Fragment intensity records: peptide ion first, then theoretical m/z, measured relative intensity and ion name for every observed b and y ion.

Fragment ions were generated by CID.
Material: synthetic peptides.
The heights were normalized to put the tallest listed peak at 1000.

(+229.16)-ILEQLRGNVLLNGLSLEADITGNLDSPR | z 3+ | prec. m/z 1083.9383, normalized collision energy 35
343.25 (58) "b1"
359.20 (212) "y3"
456.34 (58) "b2"
474.23 (58) "y4"
486.76 (38) "y9^2+"
491.82 (19) "b6^2+"
544.27 (19) "y10^2+"
577.35 (58) "b8^2+"
585.38 (38) "b3"
587.31 (58) "y5"
626.88 (58) "b9^2+"
683.42 (135) "b10^2+"
701.36 (58) "y6"
713.44 (58) "b4"
739.97 (173) "b11^2+"
758.38 (192) "y7"
796.99 (250) "b12^2+"
800.91 (77) "y15^2+"
825.50 (250) "b13^2+"
826.52 (38) "b5"
829.42 (19) "y16^2+"
859.43 (269) "y8"
882.04 (365) "b14^2+"
925.56 (365) "b15^2+"
942.99 (96) "y18^2+"
972.51 (519) "y9"
982.10 (154) "b16^2+"
982.62 (115) "b6"
999.53 (96) "y19^2+"
1039.65 (154) "b7"
1046.62 (808) "b17^2+"
1049.06 (385) "y20^2+"
1087.54 (58) "y10"
1134.60 (19) "y22^2+"
1139.65 (750) "b19^2+"
1153.69 (77) "b8"
1158.57 (308) "y11"
1196.19 (365) "b20^2+"
1212.65 (58) "y23^2+"
1246.72 (115) "b21^2+"
1252.76 (192) "b9"
1275.23 (77) "b22^2+"
1287.62 (250) "y12"
1332.25 (231) "b23^2+"
1333.22 (115) "y25^2+"
1365.84 (77) "b10"
1388.79 (173) "b24^2+"
1397.74 (154) "y26^2+"
1400.70 (192) "y13"
1446.31 (1000) "b25^2+"
1454.28 (212) "y27^2+"
1478.93 (77) "b11"
1487.73 (250) "y14"
1489.82 (154) "b26^2+"
1538.35 (154) "b27^2+"
1592.97 (77) "b12"
1649.99 (38) "b13"
1657.84 (115) "y16"
1763.07 (77) "b14"
1771.88 (77) "y17"
1850.11 (19) "b15"

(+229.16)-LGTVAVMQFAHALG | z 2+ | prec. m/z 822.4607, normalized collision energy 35
260.16 (10) "y3"
343.25 (10) "b1"
397.22 (40) "y4"
468.26 (10) "y5"
501.32 (20) "b3"
600.39 (40) "b4"
615.32 (20) "y6"
671.43 (90) "b5"
692.88 (690) "b11^2+"
728.40 (1000) "b12^2+"
743.38 (10) "y7"
770.50 (250) "b6"
784.94 (870) "b13^2+"
874.42 (30) "y8"
901.54 (90) "b7"
973.49 (10) "y9"
1029.60 (130) "b8"
1044.53 (20) "y10"
1176.66 (130) "b9"
1247.70 (410) "b10"
1301.67 (10) "y13"

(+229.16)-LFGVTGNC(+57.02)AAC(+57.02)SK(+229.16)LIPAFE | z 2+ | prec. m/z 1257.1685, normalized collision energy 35
463.22 (30) "y4"
490.32 (10) "b2"
547.34 (20) "b3"
646.41 (30) "b4"
747.46 (20) "b5"
912.98 (120) "b13^2+"
918.52 (10) "b7"
969.52 (450) "b14^2+"
1012.51 (90) "y17^2+"
1026.06 (1000) "b15^2+"
1046.64 (10) "y7"
1074.59 (20) "b16^2+"
1078.56 (20) "b8"
1110.11 (90) "b17^2+"
1133.68 (20) "y8"
1149.59 (40) "b9"
1183.64 (150) "b18^2+"
1220.63 (30) "b10"
1293.71 (20) "y9"
1364.74 (20) "y10"
1380.66 (20) "b11"
1435.78 (10) "y11"
1467.69 (10) "b12"
1595.81 (20) "y12"
1709.86 (20) "y13"
1766.88 (30) "y14"
1824.95 (10) "b13"
1867.92 (30) "y15"
1938.03 (30) "b14"

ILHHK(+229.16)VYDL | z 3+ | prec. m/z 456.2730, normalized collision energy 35
132.10 (20) "y1"
182.62 (10) "b3^2+"
227.18 (40) "b2"
247.13 (110) "y2"
251.15 (30) "b4^2+"
364.23 (50) "b3"
410.19 (110) "y3"
429.78 (130) "b5^2+"
433.76 (80) "y5^2+"
479.31 (360) "b6^2+"
501.29 (10) "b4"
502.29 (70) "y6^2+"
509.26 (10) "y4"
560.85 (600) "b7^2+"
570.82 (510) "y7^2+"
618.36 (1000) "b8^2+"
627.36 (300) "y8^2+"

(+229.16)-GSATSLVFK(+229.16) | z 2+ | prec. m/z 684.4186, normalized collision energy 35
287.19 (90) "b1"
374.22 (200) "b2"
376.28 (470) "y1"
445.26 (230) "b3"
523.34 (1000) "y2"
546.31 (270) "b4"
622.41 (550) "y3"
633.34 (370) "b5"
735.50 (250) "y4"
746.42 (660) "b6"
822.53 (350) "y5"
845.49 (820) "b7"
923.58 (310) "y6"
992.56 (320) "b8"
994.61 (180) "y7"
1081.65 (110) "y8"

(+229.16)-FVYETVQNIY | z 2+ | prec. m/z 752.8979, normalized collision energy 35
476.31 (143) "b2"
537.27 (286) "y4"
768.41 (143) "b4"
869.46 (143) "b5"
968.53 (1000) "b6"
1096.59 (286) "b7"
1210.63 (429) "b8"

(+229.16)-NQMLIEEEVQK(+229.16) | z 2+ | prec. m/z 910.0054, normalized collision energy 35
344.21 (180) "b1"
376.28 (310) "y1"
472.27 (420) "b2"
504.33 (310) "y2"
603.31 (1000) "b3"
716.40 (850) "b4"
732.45 (350) "y4"
829.48 (640) "b5"
861.49 (510) "y5"
958.52 (470) "b6"
990.53 (750) "y6"
1087.57 (330) "b7"
1103.61 (620) "y7"
1216.61 (860) "b8"
1315.68 (260) "b9"
1347.74 (240) "y9"
1443.74 (190) "b10"
1475.80 (100) "y10"